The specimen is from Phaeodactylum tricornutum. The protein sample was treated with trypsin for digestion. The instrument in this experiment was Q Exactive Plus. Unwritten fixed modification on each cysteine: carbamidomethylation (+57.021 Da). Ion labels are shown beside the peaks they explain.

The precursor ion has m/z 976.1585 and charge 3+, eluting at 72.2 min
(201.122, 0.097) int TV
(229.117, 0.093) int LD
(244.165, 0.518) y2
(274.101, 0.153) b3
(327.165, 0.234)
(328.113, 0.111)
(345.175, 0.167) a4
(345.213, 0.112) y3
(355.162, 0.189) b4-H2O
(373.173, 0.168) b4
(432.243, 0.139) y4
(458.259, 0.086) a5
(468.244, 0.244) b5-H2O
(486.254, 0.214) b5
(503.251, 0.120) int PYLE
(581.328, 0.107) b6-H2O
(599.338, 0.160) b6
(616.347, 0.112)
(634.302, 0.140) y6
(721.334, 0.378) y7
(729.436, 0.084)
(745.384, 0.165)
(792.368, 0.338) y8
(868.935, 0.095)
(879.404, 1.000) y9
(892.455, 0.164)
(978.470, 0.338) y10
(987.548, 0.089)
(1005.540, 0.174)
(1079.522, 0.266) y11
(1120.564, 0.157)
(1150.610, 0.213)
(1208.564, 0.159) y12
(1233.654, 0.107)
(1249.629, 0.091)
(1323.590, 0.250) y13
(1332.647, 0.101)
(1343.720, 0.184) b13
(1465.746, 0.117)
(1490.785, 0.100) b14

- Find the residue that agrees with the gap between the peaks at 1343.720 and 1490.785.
  The two peaks differ by 147.065; this matches phenylalanine (F), residue mass 147.068.

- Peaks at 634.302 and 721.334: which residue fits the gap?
  The peaks are 87.032 apart, matching serine (S) with residue mass 87.032.

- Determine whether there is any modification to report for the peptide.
  No modification to report.

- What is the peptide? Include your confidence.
  ESGVLLGGKPYLEFLDETVSASSDSTPK
P(correct): 0.99

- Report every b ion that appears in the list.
  b3, b4, b5, b6, b13 and b14.

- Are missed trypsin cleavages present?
  It has none.

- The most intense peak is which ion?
  For m/z 879.404, the assignment is y9: the last 9 residues (SASSDSTPK), charge 1+.